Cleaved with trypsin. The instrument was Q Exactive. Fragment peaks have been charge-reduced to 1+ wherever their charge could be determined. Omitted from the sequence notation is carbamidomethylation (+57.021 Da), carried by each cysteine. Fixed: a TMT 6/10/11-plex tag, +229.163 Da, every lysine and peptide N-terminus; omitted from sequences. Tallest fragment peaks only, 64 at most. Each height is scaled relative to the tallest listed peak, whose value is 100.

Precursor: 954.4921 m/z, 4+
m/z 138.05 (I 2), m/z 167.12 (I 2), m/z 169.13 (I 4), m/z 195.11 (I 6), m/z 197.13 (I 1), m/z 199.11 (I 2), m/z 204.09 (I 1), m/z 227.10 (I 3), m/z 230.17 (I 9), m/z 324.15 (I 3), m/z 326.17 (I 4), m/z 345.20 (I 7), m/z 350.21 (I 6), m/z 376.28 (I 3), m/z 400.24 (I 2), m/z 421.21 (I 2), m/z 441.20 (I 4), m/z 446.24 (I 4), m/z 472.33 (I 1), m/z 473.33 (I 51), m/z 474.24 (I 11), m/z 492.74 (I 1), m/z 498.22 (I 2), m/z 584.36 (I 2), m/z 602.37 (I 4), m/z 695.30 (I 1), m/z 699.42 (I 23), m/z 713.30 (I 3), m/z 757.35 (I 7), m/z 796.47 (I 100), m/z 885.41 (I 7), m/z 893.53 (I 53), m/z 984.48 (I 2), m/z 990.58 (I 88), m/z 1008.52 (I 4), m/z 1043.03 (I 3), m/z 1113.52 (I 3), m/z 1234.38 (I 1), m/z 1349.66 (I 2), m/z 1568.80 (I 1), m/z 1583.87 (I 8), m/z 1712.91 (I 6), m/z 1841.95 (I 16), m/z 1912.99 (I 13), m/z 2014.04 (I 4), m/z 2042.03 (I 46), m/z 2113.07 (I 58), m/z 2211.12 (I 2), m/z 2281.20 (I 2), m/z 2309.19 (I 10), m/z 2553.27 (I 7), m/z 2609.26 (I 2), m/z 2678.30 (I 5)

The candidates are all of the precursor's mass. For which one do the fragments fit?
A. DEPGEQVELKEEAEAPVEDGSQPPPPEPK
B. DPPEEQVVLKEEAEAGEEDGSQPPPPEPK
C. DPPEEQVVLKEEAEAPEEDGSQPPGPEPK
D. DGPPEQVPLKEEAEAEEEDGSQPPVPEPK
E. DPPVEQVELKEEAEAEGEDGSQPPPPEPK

DEPGEQVELKEEAEAPVEDGSQPPPPEPK, labeled A.

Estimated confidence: 99%
Explained peaks:
y1	376.28
y2	473.33
y3	602.37
y4	699.42
y4++	350.21
y5	796.47
y6	893.53
y7	990.58
b1	345.20
b2	474.24
b5	757.35
b6	885.41
b7	984.48
b8	1113.52
b10	1583.87
b11	1712.91
b12	1841.95
b13	1912.99
b14	2042.03
b15	2113.07
b17	2309.19
b19	2553.27
y3-H2O	584.36
a2	446.24
a14	2014.04
a17	2281.20
internal PP-CO	167.12
internal PV-CO	169.13
internal PP	195.11
internal PV	197.13
internal EP-CO	199.11
internal EP	227.10
internal PPE	324.15
internal PVE	326.17
internal PPPE	421.21
internal PVED	441.20
internal PVEDG	498.22
intact tag	230.17